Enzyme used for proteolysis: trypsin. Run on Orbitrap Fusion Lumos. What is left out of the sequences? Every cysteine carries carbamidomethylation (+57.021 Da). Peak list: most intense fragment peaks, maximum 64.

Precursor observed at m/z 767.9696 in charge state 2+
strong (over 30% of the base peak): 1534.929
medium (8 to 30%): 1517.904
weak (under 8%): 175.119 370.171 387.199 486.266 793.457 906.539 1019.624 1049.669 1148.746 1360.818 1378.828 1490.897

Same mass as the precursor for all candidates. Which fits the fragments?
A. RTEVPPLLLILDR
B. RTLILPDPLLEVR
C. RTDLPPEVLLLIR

Select A (RTEVPPLLLILDR). b and y ions with a match: 10 for A, 5 for B and 5 for C.

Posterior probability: 99%
Fragment assignments: y1 = 175.119, b3-NH3 = 370.171, b3 = 387.199, b4 = 486.266, b7 = 793.457, b8 = 906.539, b9 = 1019.624, y9 = 1049.669, y10 = 1148.746, b12 = 1360.818, y12 = 1378.828, prec = 1534.929